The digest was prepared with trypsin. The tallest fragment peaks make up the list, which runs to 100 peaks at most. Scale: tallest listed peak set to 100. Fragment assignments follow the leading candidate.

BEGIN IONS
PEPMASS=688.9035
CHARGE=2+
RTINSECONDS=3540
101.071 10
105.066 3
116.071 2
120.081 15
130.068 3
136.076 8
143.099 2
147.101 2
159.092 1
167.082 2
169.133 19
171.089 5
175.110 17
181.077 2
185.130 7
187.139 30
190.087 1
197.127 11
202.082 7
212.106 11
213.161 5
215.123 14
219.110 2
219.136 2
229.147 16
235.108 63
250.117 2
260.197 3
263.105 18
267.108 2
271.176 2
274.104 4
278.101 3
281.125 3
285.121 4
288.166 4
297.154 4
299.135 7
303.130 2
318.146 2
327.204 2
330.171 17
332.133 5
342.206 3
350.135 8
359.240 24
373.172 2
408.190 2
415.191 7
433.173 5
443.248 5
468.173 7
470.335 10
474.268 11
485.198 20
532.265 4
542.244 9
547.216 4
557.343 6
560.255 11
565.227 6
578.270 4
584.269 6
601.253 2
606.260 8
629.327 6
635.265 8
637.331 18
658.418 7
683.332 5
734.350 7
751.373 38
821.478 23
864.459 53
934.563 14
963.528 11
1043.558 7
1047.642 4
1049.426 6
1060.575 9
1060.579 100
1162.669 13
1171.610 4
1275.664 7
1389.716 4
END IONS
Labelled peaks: y2 +LK at 260.197, y4 +PI at 470.335, y6 +TS at 658.418, y7 +Y at 821.478, y8 +L at 934.563, y9 +L at 1047.642, y10 +D at 1162.669, b3 +TLD at 330.171, b4 +L at 443.248, b2-H2O at 197.127, immonium Y at 136.076
ID: TLDLLYTSPILK (fairly high)
PTMs: none; Matched intensity: 14%; Bond coverage: 7 of 11; Order not shown by the fragments: T1-L2, T7-S8, P9-I10, L11-K12